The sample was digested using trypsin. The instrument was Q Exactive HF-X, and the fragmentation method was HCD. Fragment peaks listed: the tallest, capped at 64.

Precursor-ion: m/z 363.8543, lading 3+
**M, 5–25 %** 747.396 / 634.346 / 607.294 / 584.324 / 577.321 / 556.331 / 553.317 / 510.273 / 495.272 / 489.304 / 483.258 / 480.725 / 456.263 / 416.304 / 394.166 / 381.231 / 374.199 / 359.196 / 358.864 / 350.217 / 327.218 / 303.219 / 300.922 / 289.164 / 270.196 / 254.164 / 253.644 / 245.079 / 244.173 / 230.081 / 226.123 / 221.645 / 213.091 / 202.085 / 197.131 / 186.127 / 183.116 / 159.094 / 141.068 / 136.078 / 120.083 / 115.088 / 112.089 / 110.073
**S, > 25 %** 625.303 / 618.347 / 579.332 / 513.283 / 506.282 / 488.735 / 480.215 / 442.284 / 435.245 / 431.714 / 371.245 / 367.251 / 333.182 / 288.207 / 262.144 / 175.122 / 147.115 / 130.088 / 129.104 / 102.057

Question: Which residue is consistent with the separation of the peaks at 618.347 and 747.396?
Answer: The gap amounts to 129.049; the matching residue is glutamate (E) at residue mass 129.043.

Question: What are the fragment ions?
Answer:
147.115: y1
303.219: y2
489.304: y3
618.347: y4
747.396: y5
374.199: y5++
431.714: y6++
488.735: y7++
129.104: y1-H2O
130.088: y1-NH3
102.057: imm E
112.089: imm R-NH3
159.094: imm W

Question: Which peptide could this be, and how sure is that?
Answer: LNDEEWRK (confidence 0.99)
Further peaks fit a co-eluting peptide: RIGEGAAM(+15.99)LR (3+), giving y1 175.122, b2 270.196, y2 288.207, b3 327.218, y3 435.245, b4 456.263, y4 506.282, b5 513.283, y5 577.321, b6 584.324, y6 634.346